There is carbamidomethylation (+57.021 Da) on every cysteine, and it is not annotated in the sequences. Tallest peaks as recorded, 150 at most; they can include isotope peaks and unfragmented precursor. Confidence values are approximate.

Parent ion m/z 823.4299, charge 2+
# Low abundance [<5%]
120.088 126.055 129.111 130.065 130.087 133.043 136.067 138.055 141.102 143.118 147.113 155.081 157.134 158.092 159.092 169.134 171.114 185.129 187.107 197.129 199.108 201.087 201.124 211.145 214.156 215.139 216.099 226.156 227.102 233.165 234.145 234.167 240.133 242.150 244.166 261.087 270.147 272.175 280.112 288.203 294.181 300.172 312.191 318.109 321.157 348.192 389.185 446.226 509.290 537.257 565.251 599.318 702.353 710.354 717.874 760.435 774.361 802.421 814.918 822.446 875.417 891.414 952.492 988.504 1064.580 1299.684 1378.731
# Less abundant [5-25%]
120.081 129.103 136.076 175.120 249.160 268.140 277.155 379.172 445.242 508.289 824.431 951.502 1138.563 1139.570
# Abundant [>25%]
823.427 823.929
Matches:
1) [Gln->pyro-Glu]-QRQWIQISDAVYR [0.99]
Mods: cyclisation to pyroglutamate on the N-terminus
Formula: C74H112N22O21
Theoretical neutral mass: 1644.8372 Da
Share of listed intensity explained: 74%
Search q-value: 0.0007
Source protein: Protein Niban 2 (Niban2, Q8R1F1)
Position in protein: 265-277
Protein's organism: Mus musculus
Order not fixed by the main ion series: Q1-R2, Q3-W4, Q6-I7, S8-D9, A10-Y12
Assigned peaks: 136.076 imm(Y) | 143.118 AV-CO internal | 158.092 y1-NH3 | 159.092 imm(W) | 171.114 AV internal | 175.120 y1 | 201.124 IS internal | 214.156 IQ-CO internal | 242.150 IQ internal | 268.140 b2 | 272.175 WI-CO internal | 300.172 WI internal | 321.157 y2-NH3 | 379.172 b3-NH3 | 508.289 y4 | 509.290 y4 iso1 | 565.251 b4-NH3 | 710.354 y6 | 814.918 precursor-NH3++ | 823.427 precursor++ | 823.929 precursor++ iso1 | 824.431 precursor++ iso2 | 951.502 y8 | 1064.580 y9 | 1138.563 b9 | 1139.570 b9 iso1 | 1378.731 y11

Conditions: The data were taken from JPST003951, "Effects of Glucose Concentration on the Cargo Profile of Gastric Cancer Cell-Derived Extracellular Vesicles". Source organism: Mus musculus. EVs isolated from conditioned media of GAN-KP cells; proteins analysed by LC-MS/MS on a Q Exactive and searched against SwissProt Mus musculus. Conditions of this sample: strain: GAN-KP gastric cancer cells; material: extracellular vesicles from conditioned medium. Protease: trypsin. Which instrument? Q Exactive.